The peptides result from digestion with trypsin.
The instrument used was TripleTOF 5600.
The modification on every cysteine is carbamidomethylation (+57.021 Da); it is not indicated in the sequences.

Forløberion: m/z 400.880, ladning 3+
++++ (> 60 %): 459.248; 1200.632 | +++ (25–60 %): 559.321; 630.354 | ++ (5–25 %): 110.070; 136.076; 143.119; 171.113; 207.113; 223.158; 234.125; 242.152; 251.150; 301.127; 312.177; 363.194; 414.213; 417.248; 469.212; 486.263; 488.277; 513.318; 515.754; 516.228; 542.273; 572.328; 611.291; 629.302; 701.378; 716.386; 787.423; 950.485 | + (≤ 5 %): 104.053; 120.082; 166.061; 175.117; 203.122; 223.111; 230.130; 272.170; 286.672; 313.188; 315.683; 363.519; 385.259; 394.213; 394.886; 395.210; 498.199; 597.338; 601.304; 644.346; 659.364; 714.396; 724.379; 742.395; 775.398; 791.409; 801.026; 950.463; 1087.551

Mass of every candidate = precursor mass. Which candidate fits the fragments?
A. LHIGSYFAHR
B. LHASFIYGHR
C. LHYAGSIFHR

Candidate C. Count the b and y ions that match: 5 for A, 5 for B and 17 for C.

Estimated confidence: 99%
Assignments:
1200.632	parent
459.248	y3
251.150	b2
312.177	y2
629.302	b6
950.485	y8
611.291	b6-H2O
716.386	y6
787.423	y7
234.125	b4-H2O 2+
110.070	Imm-H
572.328	y4
136.076	Imm-Y
301.127	internal HY
414.213	b3
542.273	b5
223.158	a2
395.210	parent-NH3 3+
230.130	y3 2+
1087.551	y9
120.082	Imm-F
394.213	y7 2+
724.379	b7-H2O
175.117	y1
659.364	y5
286.672	y4 2+
714.396	a7
742.395	b7